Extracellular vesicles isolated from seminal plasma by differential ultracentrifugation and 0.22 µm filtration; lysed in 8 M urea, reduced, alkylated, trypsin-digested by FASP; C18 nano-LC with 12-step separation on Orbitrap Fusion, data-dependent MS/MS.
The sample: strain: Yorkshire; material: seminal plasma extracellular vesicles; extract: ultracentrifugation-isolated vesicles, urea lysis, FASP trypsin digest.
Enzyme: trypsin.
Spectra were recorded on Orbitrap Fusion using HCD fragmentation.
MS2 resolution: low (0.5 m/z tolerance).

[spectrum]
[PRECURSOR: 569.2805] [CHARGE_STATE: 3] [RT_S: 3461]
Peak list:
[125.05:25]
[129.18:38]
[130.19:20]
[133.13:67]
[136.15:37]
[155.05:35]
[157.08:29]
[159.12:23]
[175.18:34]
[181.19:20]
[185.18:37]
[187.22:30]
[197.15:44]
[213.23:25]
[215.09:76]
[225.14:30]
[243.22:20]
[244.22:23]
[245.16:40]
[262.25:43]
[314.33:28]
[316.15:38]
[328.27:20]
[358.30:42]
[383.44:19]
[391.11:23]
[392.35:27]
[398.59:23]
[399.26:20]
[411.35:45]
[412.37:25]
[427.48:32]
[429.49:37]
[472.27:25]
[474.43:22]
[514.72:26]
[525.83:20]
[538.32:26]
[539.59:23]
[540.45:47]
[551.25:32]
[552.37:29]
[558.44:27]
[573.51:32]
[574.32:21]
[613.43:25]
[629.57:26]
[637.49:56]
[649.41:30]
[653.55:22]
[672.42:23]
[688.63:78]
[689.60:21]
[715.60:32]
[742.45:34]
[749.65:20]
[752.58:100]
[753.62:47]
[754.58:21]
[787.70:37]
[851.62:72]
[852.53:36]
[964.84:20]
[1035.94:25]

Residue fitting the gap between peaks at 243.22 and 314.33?
Difference 71.11, in line with alanine (A) (residue mass 71.04).

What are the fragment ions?
243.22  b_2
244.22  y_2-H2O
262.25  y_2
314.33  b_3
411.35  b_4-H2O
429.49  b_4
538.32  y_4
540.45  b_5-H2O
558.44  b_5
637.49  y_5
653.55  b_6-H2O
742.45  b_7
752.58  y_6
753.62  y_6 13C
851.62  y_7
852.53  y_7 13C
964.84  y_8

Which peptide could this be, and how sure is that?
ELADEIALVDVM(+15.99)EDK, firm, 99%